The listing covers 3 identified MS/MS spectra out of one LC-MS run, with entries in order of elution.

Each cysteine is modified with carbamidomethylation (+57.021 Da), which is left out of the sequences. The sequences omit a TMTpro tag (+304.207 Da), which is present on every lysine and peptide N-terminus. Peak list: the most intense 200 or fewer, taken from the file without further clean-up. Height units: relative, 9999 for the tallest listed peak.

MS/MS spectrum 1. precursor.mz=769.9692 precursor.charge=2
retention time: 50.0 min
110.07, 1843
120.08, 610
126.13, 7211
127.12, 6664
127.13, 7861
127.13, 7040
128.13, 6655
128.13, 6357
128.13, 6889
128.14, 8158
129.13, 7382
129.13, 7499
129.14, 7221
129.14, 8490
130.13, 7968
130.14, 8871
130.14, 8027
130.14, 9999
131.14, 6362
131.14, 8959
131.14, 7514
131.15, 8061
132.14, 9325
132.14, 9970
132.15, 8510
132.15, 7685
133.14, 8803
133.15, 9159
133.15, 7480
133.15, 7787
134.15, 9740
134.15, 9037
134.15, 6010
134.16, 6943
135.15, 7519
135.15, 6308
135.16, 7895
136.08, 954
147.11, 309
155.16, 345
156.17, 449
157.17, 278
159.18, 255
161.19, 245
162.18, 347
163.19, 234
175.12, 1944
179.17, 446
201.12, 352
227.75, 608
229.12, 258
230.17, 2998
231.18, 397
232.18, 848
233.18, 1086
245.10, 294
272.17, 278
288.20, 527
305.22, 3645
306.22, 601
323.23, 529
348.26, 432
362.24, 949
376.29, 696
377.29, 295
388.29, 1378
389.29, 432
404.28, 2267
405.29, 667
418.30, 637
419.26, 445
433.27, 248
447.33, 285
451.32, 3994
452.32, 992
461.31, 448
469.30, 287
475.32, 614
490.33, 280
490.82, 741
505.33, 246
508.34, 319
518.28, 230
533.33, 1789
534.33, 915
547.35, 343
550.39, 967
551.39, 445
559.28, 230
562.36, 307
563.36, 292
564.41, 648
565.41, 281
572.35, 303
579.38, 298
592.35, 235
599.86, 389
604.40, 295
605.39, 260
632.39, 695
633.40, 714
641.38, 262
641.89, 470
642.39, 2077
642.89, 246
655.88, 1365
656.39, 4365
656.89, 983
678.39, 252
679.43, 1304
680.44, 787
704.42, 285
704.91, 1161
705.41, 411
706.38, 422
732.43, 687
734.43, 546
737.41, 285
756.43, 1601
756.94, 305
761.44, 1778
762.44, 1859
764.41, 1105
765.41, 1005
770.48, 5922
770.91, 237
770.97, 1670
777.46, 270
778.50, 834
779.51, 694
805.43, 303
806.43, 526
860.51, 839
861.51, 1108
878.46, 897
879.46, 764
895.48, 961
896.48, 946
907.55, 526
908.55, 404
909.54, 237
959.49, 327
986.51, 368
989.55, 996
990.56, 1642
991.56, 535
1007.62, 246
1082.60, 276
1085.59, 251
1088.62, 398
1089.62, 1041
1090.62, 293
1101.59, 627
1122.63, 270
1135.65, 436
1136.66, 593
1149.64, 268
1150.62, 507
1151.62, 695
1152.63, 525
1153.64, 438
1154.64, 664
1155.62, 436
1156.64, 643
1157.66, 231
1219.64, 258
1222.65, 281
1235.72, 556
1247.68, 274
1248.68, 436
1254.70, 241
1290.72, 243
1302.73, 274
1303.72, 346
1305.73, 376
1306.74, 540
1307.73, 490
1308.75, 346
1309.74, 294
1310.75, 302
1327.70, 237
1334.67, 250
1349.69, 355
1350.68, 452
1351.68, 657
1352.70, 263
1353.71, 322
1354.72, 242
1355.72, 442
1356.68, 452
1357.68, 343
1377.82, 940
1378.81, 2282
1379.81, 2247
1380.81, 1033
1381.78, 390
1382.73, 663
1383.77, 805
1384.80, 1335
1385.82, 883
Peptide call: VEVEVEVK [99%]
Elemental formula: C57[13C]14H121N11[15N]4O21
Peak labels:
  126.13 reporter ion
  127.12 reporter ion
  127.13 reporter ion
  127.13 reporter ion
  128.13 reporter ion
  128.13 reporter ion
  128.13 reporter ion
  128.14 reporter ion
  129.13 reporter ion
  129.13 reporter ion
  129.14 reporter ion
  129.14 reporter ion
  130.13 reporter ion
  130.14 reporter ion
  130.14 reporter ion
  130.14 reporter ion
  131.14 reporter ion
  131.14 reporter ion
  131.14 reporter ion
  131.15 reporter ion
  132.14 reporter ion
  132.14 reporter ion
  132.15 reporter ion
  132.15 reporter ion
  133.14 reporter ion
  133.15 reporter ion
  133.15 reporter ion
  133.15 reporter ion
  134.15 reporter ion
  134.15 reporter ion
  134.15 reporter ion
  134.16 reporter ion
  135.15 reporter ion
  135.15 reporter ion
  135.16 reporter ion
  305.22 cleaved tag
  306.22 cleaved tag iso1
  376.29 a_1
  377.29 a_1 iso1
  404.28 b_1
  405.29 b_1 iso1
  451.32 y_1
  452.32 y_1 iso1
  505.33 a_2
  533.33 b_2
  534.33 b_2 iso1
  550.39 y_2
  551.39 y_2 iso1
  604.40 a_3
  632.39 b_3
  679.43 y_3
  680.44 y_3 iso1
  761.44 b_4
  778.50 y_4
  779.51 y_4 iso1
  860.51 b_5
  907.55 y_5
  908.55 y_5 iso1
  989.55 b_6
  1088.62 b_7
  1135.65 y_7
  1136.66 y_7 iso1

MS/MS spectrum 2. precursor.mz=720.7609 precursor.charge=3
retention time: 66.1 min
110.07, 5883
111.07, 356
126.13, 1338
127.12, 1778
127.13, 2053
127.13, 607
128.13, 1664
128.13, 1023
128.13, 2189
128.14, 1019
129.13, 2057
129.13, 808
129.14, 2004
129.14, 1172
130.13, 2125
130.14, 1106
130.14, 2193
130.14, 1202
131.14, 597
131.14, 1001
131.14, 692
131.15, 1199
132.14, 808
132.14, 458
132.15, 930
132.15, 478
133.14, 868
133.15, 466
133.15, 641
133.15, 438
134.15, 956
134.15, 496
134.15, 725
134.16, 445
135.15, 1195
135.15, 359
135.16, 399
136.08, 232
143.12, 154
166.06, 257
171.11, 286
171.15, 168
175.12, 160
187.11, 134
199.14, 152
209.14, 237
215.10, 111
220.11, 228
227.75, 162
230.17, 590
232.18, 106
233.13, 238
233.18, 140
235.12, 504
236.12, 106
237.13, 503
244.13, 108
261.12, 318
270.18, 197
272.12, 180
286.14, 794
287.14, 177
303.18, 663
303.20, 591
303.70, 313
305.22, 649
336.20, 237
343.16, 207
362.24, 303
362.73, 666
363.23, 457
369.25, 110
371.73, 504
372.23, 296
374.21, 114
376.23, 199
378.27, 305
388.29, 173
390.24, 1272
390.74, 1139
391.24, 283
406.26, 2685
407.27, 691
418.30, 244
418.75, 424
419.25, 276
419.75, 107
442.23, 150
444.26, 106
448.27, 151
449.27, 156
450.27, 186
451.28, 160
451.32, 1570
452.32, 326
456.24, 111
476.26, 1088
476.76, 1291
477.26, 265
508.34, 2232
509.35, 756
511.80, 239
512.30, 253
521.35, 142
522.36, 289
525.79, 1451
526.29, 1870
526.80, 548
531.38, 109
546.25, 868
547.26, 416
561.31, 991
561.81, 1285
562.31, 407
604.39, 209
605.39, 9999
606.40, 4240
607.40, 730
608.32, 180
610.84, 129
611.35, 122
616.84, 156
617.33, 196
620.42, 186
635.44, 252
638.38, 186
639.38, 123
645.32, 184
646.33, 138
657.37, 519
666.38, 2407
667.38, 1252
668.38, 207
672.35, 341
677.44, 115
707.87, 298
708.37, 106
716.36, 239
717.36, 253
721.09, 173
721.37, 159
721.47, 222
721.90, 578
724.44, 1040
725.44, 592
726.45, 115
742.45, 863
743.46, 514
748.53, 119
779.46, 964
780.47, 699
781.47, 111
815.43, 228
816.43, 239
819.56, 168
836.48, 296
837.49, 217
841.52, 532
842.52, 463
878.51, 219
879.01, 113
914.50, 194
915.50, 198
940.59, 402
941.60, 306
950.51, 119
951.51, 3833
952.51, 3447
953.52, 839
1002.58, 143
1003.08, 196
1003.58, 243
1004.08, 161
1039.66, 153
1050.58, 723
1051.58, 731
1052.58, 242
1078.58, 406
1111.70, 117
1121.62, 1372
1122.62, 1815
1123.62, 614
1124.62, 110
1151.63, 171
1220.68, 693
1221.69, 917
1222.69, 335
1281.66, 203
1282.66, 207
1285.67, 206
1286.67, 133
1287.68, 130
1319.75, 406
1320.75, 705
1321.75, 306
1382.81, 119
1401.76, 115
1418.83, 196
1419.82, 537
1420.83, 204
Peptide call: TPYLGDVAVVVHPGK [99%]
Elemental formula: C88[13C]14H164N20[15N]4O26
Peak labels:
  110.07 immonium H
  111.07 immonium H iso1
  126.13 reporter ion
  127.12 reporter ion
  127.13 reporter ion
  127.13 reporter ion
  128.13 reporter ion
  128.13 reporter ion
  128.13 reporter ion
  128.14 reporter ion
  129.13 reporter ion
  129.13 reporter ion
  129.14 reporter ion
  129.14 reporter ion
  130.13 reporter ion
  130.14 reporter ion
  130.14 reporter ion
  130.14 reporter ion
  131.14 reporter ion
  131.14 reporter ion
  131.14 reporter ion
  131.15 reporter ion
  132.14 reporter ion
  132.14 reporter ion
  132.15 reporter ion
  132.15 reporter ion
  133.14 reporter ion
  133.15 reporter ion
  133.15 reporter ion
  133.15 reporter ion
  134.15 reporter ion
  134.15 reporter ion
  134.15 reporter ion
  134.16 reporter ion
  135.15 reporter ion
  135.15 reporter ion
  135.16 reporter ion
  136.08 immonium Y
  143.12 LG-CO internal
  171.11 LG internal
  171.15 VV-CO internal
  187.11 DV-CO internal
  199.14 VV internal
  209.14 VH-CO internal
  215.10 DV internal
  233.13 PY-CO internal
  235.12 HP internal
  236.12 HP internal iso1
  237.13 VH internal
  261.12 PY internal
  270.18 VAV internal
  272.12 GDV internal
  286.14 LGD internal
  287.14 LGD internal iso1
  303.20 y_3++
  303.70 y_3++ iso1
  305.22 cleaved tag
  336.20 VVH internal
  343.16 GDVA internal
  369.25 VAVV internal
  371.73 y_4++
  372.23 y_4++ iso1
  374.21 PYL internal
  378.27 a_1
  406.26 b_1
  407.27 b_1 iso1
  451.32 y_1
  452.32 y_1 iso1
  508.34 y_2
  509.35 y_2 iso1
  546.25 PYLGD internal
  547.26 PYLGD internal iso1
  605.39 y_3
  606.40 y_3 iso1
  607.40 y_3 iso2
  638.38 a_3
  639.38 a_3 iso1
  645.32 PYLGDV internal
  646.33 PYLGDV internal iso1
  666.38 b_3
  667.38 b_3 iso1
  668.38 b_3 iso2
  724.44 y_4-H2O
  725.44 y_4-H2O iso1
  726.45 y_4-H2O iso2
  742.45 y_4
  743.46 y_4 iso1
  779.46 b_4
  780.47 b_4 iso1
  781.47 b_4 iso2
  836.48 b_5
  837.49 b_5 iso1
  841.52 y_5
  842.52 y_5 iso1
  940.59 y_6
  941.60 y_6 iso1
  951.51 b_6
  952.51 b_6 iso1
  953.52 b_6 iso2
  1039.66 y_7
  1050.58 b_7
  1051.58 b_7 iso1
  1052.58 b_7 iso2
  1121.62 b_8
  1122.62 b_8 iso1
  1123.62 b_8 iso2
  1124.62 b_8 iso3
  1220.68 b_9
  1221.69 b_9 iso1
  1222.69 b_9 iso2
  1319.75 b_10
  1418.83 b_11

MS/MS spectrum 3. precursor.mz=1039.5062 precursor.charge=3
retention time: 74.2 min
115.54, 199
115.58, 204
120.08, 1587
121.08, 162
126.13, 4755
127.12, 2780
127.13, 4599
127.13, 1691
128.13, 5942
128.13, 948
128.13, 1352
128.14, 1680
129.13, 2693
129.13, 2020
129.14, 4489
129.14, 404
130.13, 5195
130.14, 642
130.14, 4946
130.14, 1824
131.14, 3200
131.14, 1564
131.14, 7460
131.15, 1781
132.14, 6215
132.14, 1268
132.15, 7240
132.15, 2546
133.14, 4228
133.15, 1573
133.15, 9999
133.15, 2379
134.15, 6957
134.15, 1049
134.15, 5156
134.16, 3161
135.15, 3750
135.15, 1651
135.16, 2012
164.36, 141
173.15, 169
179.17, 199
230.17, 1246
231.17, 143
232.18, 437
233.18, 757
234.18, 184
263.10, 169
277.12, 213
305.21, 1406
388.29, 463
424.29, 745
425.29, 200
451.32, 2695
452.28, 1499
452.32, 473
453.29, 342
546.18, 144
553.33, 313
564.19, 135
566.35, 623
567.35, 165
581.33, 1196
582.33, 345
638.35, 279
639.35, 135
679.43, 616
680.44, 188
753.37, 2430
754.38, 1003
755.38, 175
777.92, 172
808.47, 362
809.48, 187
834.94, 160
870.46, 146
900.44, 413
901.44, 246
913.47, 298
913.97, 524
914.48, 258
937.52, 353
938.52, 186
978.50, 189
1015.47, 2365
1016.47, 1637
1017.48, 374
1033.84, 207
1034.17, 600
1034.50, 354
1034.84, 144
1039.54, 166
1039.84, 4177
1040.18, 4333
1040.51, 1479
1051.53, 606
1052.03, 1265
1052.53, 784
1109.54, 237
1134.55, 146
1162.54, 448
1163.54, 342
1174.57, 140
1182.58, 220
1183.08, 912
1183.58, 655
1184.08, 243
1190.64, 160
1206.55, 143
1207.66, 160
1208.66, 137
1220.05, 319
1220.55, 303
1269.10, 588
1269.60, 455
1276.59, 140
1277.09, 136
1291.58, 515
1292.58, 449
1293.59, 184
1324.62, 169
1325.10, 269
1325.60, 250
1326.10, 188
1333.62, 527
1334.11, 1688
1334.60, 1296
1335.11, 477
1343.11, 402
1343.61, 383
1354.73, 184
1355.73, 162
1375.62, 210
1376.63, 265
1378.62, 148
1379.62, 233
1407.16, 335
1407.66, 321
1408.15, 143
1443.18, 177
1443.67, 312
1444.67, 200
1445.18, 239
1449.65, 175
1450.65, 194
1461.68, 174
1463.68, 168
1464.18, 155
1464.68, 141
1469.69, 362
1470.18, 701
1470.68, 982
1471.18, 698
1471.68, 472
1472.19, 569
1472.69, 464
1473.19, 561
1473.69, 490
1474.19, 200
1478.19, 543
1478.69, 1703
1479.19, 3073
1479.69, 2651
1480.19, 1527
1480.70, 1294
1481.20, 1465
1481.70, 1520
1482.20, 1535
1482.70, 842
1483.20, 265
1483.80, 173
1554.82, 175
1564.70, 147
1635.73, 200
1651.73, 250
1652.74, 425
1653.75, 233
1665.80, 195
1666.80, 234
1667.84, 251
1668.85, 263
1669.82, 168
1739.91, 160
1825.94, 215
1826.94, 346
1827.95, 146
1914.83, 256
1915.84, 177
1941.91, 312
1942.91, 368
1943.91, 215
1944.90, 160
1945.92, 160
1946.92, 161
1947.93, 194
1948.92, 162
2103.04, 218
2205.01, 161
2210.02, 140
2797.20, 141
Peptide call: FEGDFDFESANAQFNREELDK [99%]
Elemental formula: C126[13C]14H204N30[15N]4O46
Peak labels:
  120.08 immonium F
  121.08 immonium F iso1
  126.13 reporter ion
  127.12 reporter ion
  127.13 reporter ion
  127.13 reporter ion
  128.13 reporter ion
  128.13 reporter ion
  128.13 reporter ion
  128.14 reporter ion
  129.13 reporter ion
  129.13 reporter ion
  129.14 reporter ion
  129.14 reporter ion
  130.13 reporter ion
  130.14 reporter ion
  130.14 reporter ion
  130.14 reporter ion
  131.14 reporter ion
  131.14 reporter ion
  131.14 reporter ion
  131.15 reporter ion
  132.14 reporter ion
  132.14 reporter ion
  132.15 reporter ion
  132.15 reporter ion
  133.14 reporter ion
  133.15 reporter ion
  133.15 reporter ion
  133.15 reporter ion
  134.15 reporter ion
  134.15 reporter ion
  134.15 reporter ion
  134.16 reporter ion
  135.15 reporter ion
  135.15 reporter ion
  135.16 reporter ion
  263.10 DF internal
  277.12 FE internal
  305.21 cleaved tag
  424.29 a_1
  425.29 a_1 iso1
  451.32 y_1
  452.28 b_1
  452.32 y_1 iso1
  453.29 b_1 iso1
  553.33 a_2
  566.35 y_2
  567.35 y_2 iso1
  581.33 b_2
  582.33 b_2 iso1
  638.35 b_3
  639.35 b_3 iso1
  679.43 y_3
  680.44 y_3 iso1
  753.37 b_4
  754.38 b_4 iso1
  755.38 b_4 iso2
  808.47 y_4
  809.48 y_4 iso1
  900.44 b_5
  901.44 b_5 iso1
  913.47 y_13++
  913.97 y_13++ iso1
  914.48 y_13++ iso2
  937.52 y_5
  938.52 y_5 iso1
  1015.47 b_6
  1016.47 b_6 iso1
  1017.48 b_6 iso2
  1033.84 prec-NH3+++
  1034.17 prec-NH3+++ iso1
  1034.50 prec-NH3+++ iso2
  1034.84 prec-NH3+++ iso3
  1051.53 y_15++
  1052.03 y_15++ iso1
  1052.53 y_15++ iso2
  1134.55 a_7
  1162.54 b_7
  1163.54 b_7 iso1
  1182.58 y_17++
  1190.64 y_7-NH3
  1207.66 y_7
  1208.66 y_7 iso1
  1291.58 b_8
  1292.58 b_8 iso1
  1293.59 b_8 iso2
  1354.73 y_8
  1355.73 y_8 iso1
  1378.62 b_9
  1379.62 b_9 iso1
  1449.65 b_10
  1450.65 b_10 iso1
  1825.94 y_13
  1826.94 y_13 iso1
  1827.95 y_13 iso2

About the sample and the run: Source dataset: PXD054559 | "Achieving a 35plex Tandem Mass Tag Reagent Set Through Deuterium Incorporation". Sample from Homo sapiens. Sample details: material: cells. The enzyme used for digestion was trypsin. Fragmentation by HCD.